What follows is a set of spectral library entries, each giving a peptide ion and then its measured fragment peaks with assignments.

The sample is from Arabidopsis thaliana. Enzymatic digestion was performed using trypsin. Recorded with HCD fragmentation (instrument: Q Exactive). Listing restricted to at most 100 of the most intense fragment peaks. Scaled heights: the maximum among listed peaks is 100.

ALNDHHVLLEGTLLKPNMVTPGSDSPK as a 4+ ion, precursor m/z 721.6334
199.180[4.4%] "int. LL-CO"
202.082[3.8%]
212.103[4.9%] "int. PN"
215.139[7.3%] "int. TL"
226.155[3.7%] "y2-H2O"
226.244[28.1%]
227.176[4.1%] "int. LL"
242.187[7.1%] "int. LK"
243.134[5.6%] "int. LE"
244.166[11.4%] "y2"
254.150[6.9%]
258.650[3.9%]
331.197[9.0%] "y3"
343.142[4.2%] "int. PNM"
344.169[55.1%] "y7²⁺"
380.198[14.4%]
383.193[4.7%]
394.196[28.7%] "b7²⁺"
436.741[20.8%]
450.738[60.6%] "b8²⁺"
471.238[4.1%] "int. KPNM"
493.282[12.5%]
507.280[36.4%] "b9²⁺"
514.288[4.1%]
516.293[24.5%]
551.257[3.7%] "b5"
557.803[6.7%]
570.822[6.8%]
571.802[48.2%] "b10²⁺"
590.279[12.0%] "y6"
600.313[12.8%] "b11²⁺"
600.814[12.8%] "b11²⁺ iso1"
603.262[4.7%]
615.294[18.6%] "y12²⁺"
623.013[4.0%]
628.827[4.2%]
641.031[4.3%]
641.831[19.2%] "b12-H2O²⁺"
650.835[13.1%] "b12²⁺"
660.689[5.9%]
665.008[3.7%]
666.361[8.7%] "b18³⁺"
669.320[3.6%] "y7-H2O"
671.356[7.1%]
679.343[6.7%] "y13²⁺"
679.844[9.1%] "y13²⁺ iso1"
687.331[100.0%] "y7"
688.326[53.8%]
690.050[4.8%]
693.383[4.2%]
694.377[4.0%]
698.372[12.4%] "b13-H2O²⁺"
707.378[12.6%] "b13²⁺"
717.133[19.0%] "precursor-H2O⁴⁺"
717.380[44.6%] "precursor-NH3⁴⁺"
717.631[37.8%] "precursor-NH3⁴⁺ iso1"
727.065[3.7%]
733.066[15.0%] "b20³⁺"
735.885[13.1%] "y14²⁺"
736.386[14.1%] "y14²⁺ iso1"
743.386[4.0%]
759.390[3.9%] "a7"
760.374[3.6%]
763.919[7.9%] "b14²⁺"
770.367[4.0%] "b7-NH3"
784.433[3.8%]
787.386[27.5%] "b7"
788.380[60.6%] "y8"
792.430[15.2%] "y15²⁺"
824.442[5.3%]
842.950[10.9%] "y16²⁺"
844.425[4.5%]
845.435[7.3%]
862.457[5.2%] "y24³⁺"
871.462[47.4%] "y17²⁺"
887.445[12.4%] "y9"
894.795[6.2%]
895.464[5.4%]
900.469[35.8%] "b8"
926.979[7.1%] "y18-H2O²⁺"
933.523[4.0%] "b17²⁺"
934.020[7.9%] "b17²⁺ iso1"
935.984[42.0%] "y18²⁺"
990.527[3.9%] "b18-NH3²⁺"
992.527[25.4%] "y19²⁺"
999.038[15.0%] "b18²⁺"
999.537[22.1%] "b18²⁺ iso1"
1013.553[11.5%] "b9"
1018.491[3.8%] "y10"
1040.060[4.5%] "b19-NH3²⁺"
1048.571[8.0%] "b19²⁺"
1049.067[14.3%] "y20²⁺"
1055.590[4.7%]
1090.092[4.0%] "b20-H2O²⁺"
1099.096[8.8%] "b20²⁺"
1142.600[7.1%] "b10"
1229.584[47.8%] "y12"
1526.840[4.7%] "b14"
2939.231[3.9%]
2939.911[3.9%]
Estimated confidence: 99%

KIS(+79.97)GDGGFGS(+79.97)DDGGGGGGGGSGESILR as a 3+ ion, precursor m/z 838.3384
175.119[42.5%] "y1"
226.239[18.2%]
226.255[29.1%]
229.093[8.5%] "int. GGGG"
235.144[12.0%]
241.093[8.3%]
242.186[13.3%] "b2"
263.139[9.1%]
272.172[36.2%]
286.115[8.5%]
288.203[24.6%] "y2"
311.207[7.7%] "b3-H3PO4"
357.104[6.6%]
401.288[10.9%] "y3"
429.228[6.8%] "y9-H2O²⁺"
466.744[14.2%] "y10²⁺"
483.256[6.3%] "b5-H3PO4"
486.249[7.2%] "y11-H2O²⁺"
488.319[39.0%] "y4"
495.254[18.7%] "y11²⁺"
512.269[9.9%]
523.765[21.7%] "y12²⁺"
552.276[28.4%] "y13²⁺"
579.747[7.2%]
580.785[14.9%] "y14²⁺"
581.233[11.0%] "b5"
597.299[7.1%] "b7-H3PO4"
598.752[7.5%]
607.757[9.4%]
609.298[16.0%] "y15²⁺"
617.362[14.3%] "y5"
627.264[8.0%]
628.231[10.0%] "b13-H3PO4²⁺"
636.268[11.8%]
647.741[6.8%]
656.744[13.2%] "b14-H3PO4²⁺"
664.778[12.7%]
674.383[61.9%] "y6"
684.285[6.7%]
685.257[17.6%] "b15-H3PO4²⁺"
693.291[13.5%]
694.327[6.2%]
695.283[11.0%] "b7"
704.763[8.4%]
713.765[19.1%] "b16-H3PO4²⁺"
721.802[12.7%]
726.984[11.9%]
734.324[10.1%]
742.276[17.1%] "b17-H3PO4²⁺"
744.367[22.9%] "b8-H3PO4"
750.317[11.5%]
750.668[9.4%]
761.417[47.3%] "y7"
762.715[10.5%]
766.723[10.4%]
767.025[9.1%]
767.349[18.1%]
770.789[14.9%] "b18-H3PO4²⁺"
772.726[46.6%]
774.384[14.0%]
778.725[8.0%]
778.831[9.5%]
787.343[16.2%] "y19-H3PO4²⁺"
794.335[7.8%]
799.300[7.6%] "b19-H3PO4²⁺"
799.384[11.2%]
799.679[33.9%]
805.047[15.4%]
805.385[100.0%]
806.335[18.7%]
806.686[15.9%]
818.437[62.2%] "y8"
827.813[7.9%] "b20-H3PO4²⁺"
828.861[15.1%]
832.330[25.9%] "precursor-H2O³⁺"
833.344[7.1%]
842.344[24.6%] "b8"
875.459[68.0%] "y9"
932.480[72.5%] "y10"
949.925[8.3%]
989.502[62.8%] "y11"
1022.527[17.0%]
1023.003[12.7%]
1023.523[28.4%]
1046.525[40.3%] "y12"
1071.988[17.0%]
1083.420[7.5%] "b11-H3PO4"
1089.980[9.0%]
1103.547[25.9%] "y13"
1125.496[8.9%]
1160.567[12.8%] "y14"
1198.442[11.0%] "b12-H3PO4"
1214.511[8.8%]
1217.587[10.3%] "y15"
1255.467[6.6%] "b13-H3PO4"
1296.425[6.6%] "b12"
1312.483[9.8%] "b14-H3PO4"
1328.557[7.0%]
1369.510[8.4%] "b15-H3PO4"
1410.467[7.0%] "b14"
Estimated confidence: 99%

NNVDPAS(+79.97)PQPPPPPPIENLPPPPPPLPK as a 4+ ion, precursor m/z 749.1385
211.144[1.8%] "int. PI"
212.067[2.8%] "b2-NH3"
226.083[3.5%] "int. EN-H2O"
226.119[4.0%] "int. PQ"
226.155[2.1%] "y2-H2O"
226.235[1.8%]
226.250[25.6%]
229.093[16.3%] "b2"
238.118[1.7%]
244.094[4.4%] "int. EN"
244.166[9.3%] "y2"
292.166[5.0%] "int. PPP"
295.141[1.8%]
308.198[2.1%] "int. PPI"
324.708[2.3%] "y6²⁺"
328.162[7.7%] "b3"
348.707[2.2%]
373.207[1.9%]
373.234[12.7%] "y7²⁺"
389.182[1.8%]
389.218[1.8%] "int. PPPP"
397.694[4.1%]
405.251[2.2%] "int. PPPI"
413.228[3.0%]
421.760[19.4%] "y8²⁺"
426.163[3.2%] "b4-NH3"
431.877[1.8%]
437.239[2.8%] "int. PPIE"
443.188[11.7%] "b4"
453.208[4.5%]
454.228[2.9%] "int. PIEN"
463.231[4.4%]
470.251[5.1%]
470.287[100.0%] "y9²⁺"
488.201[1.8%]
499.298[2.0%]
502.198[1.6%]
502.301[5.3%] "int. PPPPI"
526.792[7.2%]
529.241[1.6%]
534.291[2.7%] "int. PPPIE"
550.723[4.7%]
551.283[5.6%] "int. PPIEN"
551.354[7.2%] "y5"
561.208[9.3%] "int. PAS(+79.97)PQ"
578.256[2.0%]
599.249[2.4%]
599.355[2.0%] "int. PPPPPI"
611.280[3.1%] "b6"
631.347[1.7%] "int. PPPPIE"
647.317[2.0%]
647.776[3.3%]
648.337[4.7%] "int. PPPIEN"
648.409[8.1%] "y6"
664.369[2.9%] "int. PPIENL"
676.236[3.2%]
677.320[1.6%]
680.299[8.2%] "b7-H3PO4"
687.382[2.2%]
696.409[10.9%]
699.852[1.6%]
700.362[4.4%]
700.791[1.8%]
745.388[4.3%]
745.461[38.6%] "y7"
758.416[3.4%]
761.419[3.1%]
800.909[2.0%]
802.468[3.7%]
807.395[1.9%]
825.454[7.2%]
830.481[2.7%]
842.516[29.5%] "y8"
850.399[1.8%]
850.498[3.2%] "y16²⁺"
850.994[4.1%] "y16²⁺ iso1"
858.472[9.5%]
865.427[3.4%]
888.386[4.8%]
896.466[1.8%]
899.018[6.2%] "y17²⁺"
899.521[8.1%] "y17²⁺ iso1"
905.411[15.9%] "b9-H3PO4"
911.493[1.6%]
922.461[3.6%]
939.579[47.2%]
947.547[4.5%] "y18²⁺"
955.524[4.8%]
978.993[1.6%]
986.361[4.9%] "b9-NH3"
996.071[5.0%] "y19²⁺"
1002.460[1.9%] "b10-H3PO4"
1003.385[20.3%] "b9"
1027.986[2.0%]
1028.475[2.0%]
1052.578[19.5%]
1295.548[1.7%]
1391.607[1.8%] "b13"
2939.056[2.0%]
3033.448[1.8%]
Estimated confidence: 99%

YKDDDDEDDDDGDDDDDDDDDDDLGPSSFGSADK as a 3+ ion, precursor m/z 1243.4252
262.140[7.7%] "y2"
292.165[3.8%] "b2"
333.177[6.7%] "y3"
346.088[6.6%] "int. DDD"
403.109[2.3%] "int. DDDG"
407.192[2.2%] "b3"
420.208[7.7%] "y4"
443.104[2.1%]
448.212[8.2%] "y9²⁺"
459.218[2.0%] "y5-H2O"
461.114[9.4%] "int. DDDD"
476.720[2.7%] "y10²⁺"
477.230[24.0%] "y5"
522.218[4.2%] "b4"
558.128[2.1%]
576.140[5.3%]
624.300[14.1%] "y6"
633.164[2.5%]
637.245[6.3%] "b5"
673.158[2.5%]
691.168[3.8%]
705.182[2.3%]
711.332[15.4%] "y7"
748.187[2.9%]
752.273[6.4%] "b6"
788.183[2.1%]
798.365[5.7%] "y8"
806.193[4.4%]
806.330[2.8%]
862.395[2.1%]
863.214[2.2%]
881.315[7.7%] "b7"
895.416[45.3%] "y9"
921.220[3.2%]
934.425[4.3%] "y10-H2O"
952.437[100.0%] "y10"
952.536[1.9%]
987.286[2.5%] "b17²⁺"
996.342[9.4%] "b8"
1044.803[3.2%] "b18²⁺"
1050.883[2.2%] "y20²⁺"
1065.521[16.8%] "y11"
1068.508[2.4%]
1093.285[3.2%]
1102.318[2.5%] "b19²⁺"
1102.818[4.4%] "b19²⁺ iso1"
1108.896[1.8%]
1111.372[8.3%] "b9"
1133.260[2.2%]
1159.828[3.6%] "b20²⁺"
1180.549[9.3%] "y12"
1194.438[3.1%]
1194.927[6.6%]
1208.301[2.3%]
1211.827[4.8%]
1217.345[3.6%] "b21²⁺"
1226.394[12.2%] "b10"
1231.744[3.4%]
1237.422[6.8%] "precursor-H2O³⁺"
1252.437[3.4%]
1266.352[2.7%] "b22-NH3²⁺"
1266.870[1.8%]
1274.859[4.3%] "b22²⁺"
1295.574[7.0%] "y13"
1305.357[1.9%]
1309.924[2.3%]
1314.866[4.3%]
1323.356[8.1%] "b23-H2O²⁺"
1332.376[17.6%] "b23²⁺"
1341.422[15.3%] "b11"
1362.389[2.3%]
1371.394[2.6%]
1375.924[2.9%]
1379.917[3.4%] "b24-H2O²⁺"
1380.411[8.0%] "b24-H2O²⁺ iso1"
1388.919[10.1%] "b24²⁺"
1398.450[2.6%] "b12"
1408.417[2.1%] "b25-H2O²⁺"
1410.601[4.6%] "y14"
1411.600[4.8%] "y14 iso1"
1417.424[4.1%] "b25²⁺"
1424.478[2.2%] "y27²⁺"
1438.348[2.1%]
1479.615[2.3%]
1513.472[6.9%] "b13"
1525.649[5.0%]
1526.629[3.0%]
1528.608[2.2%]
1543.988[1.9%] "b28-H2O²⁺"
1628.507[5.2%] "b14"
1640.645[3.9%] "y16"
1725.530[2.0%] "b15-H2O"
1743.528[4.9%] "b15"
1755.686[2.6%] "y17"
1792.089[2.0%]
1858.541[5.1%] "b16"
1973.564[3.0%] "b17"
2088.617[2.6%] "b18"
2939.537[2.9%]
3033.013[2.2%]
Estimated confidence: 99%